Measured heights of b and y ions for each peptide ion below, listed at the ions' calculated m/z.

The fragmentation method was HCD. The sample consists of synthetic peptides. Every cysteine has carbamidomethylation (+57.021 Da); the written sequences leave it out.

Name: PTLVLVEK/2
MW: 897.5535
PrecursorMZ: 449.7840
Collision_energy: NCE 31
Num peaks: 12
147.11 334 y1
199.11 529 b2
276.16 416 y2
312.19 245 b3
375.22 502 y3
411.26 280 b4
488.31 522 y4
524.34 203 b5
587.38 486 y5
623.41 39 b6
700.46 813 y6
801.51 999 y7

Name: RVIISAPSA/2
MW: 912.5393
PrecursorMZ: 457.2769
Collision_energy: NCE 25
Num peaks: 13
177.09 18 y2
274.14 510 y3
285.19 2 b5^2+
320.71 18 b6^2+
345.18 24 y4
369.24 23 b7^2+
412.75 20 b8^2+
432.21 6 y5
482.34 59 b4
545.29 4 y6
569.38 73 b5
640.41 999 b6
824.50 34 b8

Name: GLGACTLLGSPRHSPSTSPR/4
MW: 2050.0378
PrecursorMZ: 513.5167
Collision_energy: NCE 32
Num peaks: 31
171.11 227 b2
175.12 18 y1
228.13 90 b3
272.17 17 y2
299.17 23 b4
322.67 65 y6^2+
359.20 19 y3
366.19 7 y7^2+
422.55 11 y12^3+
459.20 10 b5
460.24 63 y13^3+
460.25 63 y4
497.94 13 y14^3+
512.77 8 y9^2+
531.62 38 y15^3+
547.28 37 y5
561.29 146 y10^2+
564.95 10 b17^3+
584.97 148 y16^3+
592.32 19 b12^2+
604.81 124 y11^2+
608.64 16 y17^3+
627.65 72 y18^3+
633.32 999 y12^2+
644.34 84 y6
689.86 834 y13^2+
704.36 9 b14^2+
746.40 389 y14^2+
796.93 379 y15^2+
868.43 24 y8
876.94 89 y16^2+

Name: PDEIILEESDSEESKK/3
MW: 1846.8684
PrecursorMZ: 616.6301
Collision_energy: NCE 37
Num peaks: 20
147.11 637 y1
213.09 582 b2
275.21 303 y2
342.13 976 b3
354.18 136 y6^2+
362.24 210 y3
455.21 999 y8^2+
455.21 999 b4
491.28 319 y4
568.30 516 b5
620.33 132 y5
681.38 667 b6
697.34 144 y12^2+
707.36 367 y6
810.42 124 b7
822.38 196 y7
909.42 362 y8
1038.46 199 y9
1167.50 240 y10
1280.59 161 y11

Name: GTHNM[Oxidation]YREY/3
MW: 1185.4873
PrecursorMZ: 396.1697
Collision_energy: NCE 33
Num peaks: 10
159.08 114 b2
182.08 555 y1
296.14 285 b3
410.18 377 b4
438.69 47 b7^2+
467.22 999 y3
503.21 45 b8^2+
514.72 138 y7^2+
630.29 828 y4
891.37 106 y6